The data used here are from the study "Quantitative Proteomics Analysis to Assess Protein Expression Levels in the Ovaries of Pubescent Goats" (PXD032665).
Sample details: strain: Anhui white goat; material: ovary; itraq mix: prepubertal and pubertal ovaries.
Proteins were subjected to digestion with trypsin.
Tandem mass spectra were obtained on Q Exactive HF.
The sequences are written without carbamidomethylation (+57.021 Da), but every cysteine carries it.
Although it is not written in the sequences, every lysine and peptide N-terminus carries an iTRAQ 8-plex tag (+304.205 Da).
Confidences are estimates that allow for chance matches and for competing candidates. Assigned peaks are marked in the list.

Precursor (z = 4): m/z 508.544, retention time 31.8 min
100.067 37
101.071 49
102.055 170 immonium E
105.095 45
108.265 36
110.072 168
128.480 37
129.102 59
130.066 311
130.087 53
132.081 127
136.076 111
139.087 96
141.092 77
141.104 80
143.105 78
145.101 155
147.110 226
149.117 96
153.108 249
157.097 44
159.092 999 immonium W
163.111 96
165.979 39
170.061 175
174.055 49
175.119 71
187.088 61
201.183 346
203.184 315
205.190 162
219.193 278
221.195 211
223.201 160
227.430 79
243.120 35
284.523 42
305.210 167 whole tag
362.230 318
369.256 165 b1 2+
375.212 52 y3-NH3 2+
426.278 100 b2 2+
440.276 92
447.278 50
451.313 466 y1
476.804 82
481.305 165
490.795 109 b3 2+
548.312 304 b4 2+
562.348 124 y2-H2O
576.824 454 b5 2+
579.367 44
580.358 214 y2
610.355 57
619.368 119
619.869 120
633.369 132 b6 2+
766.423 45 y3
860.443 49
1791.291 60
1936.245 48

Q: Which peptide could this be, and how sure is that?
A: KNEDGLWEK
ID confidence: 99%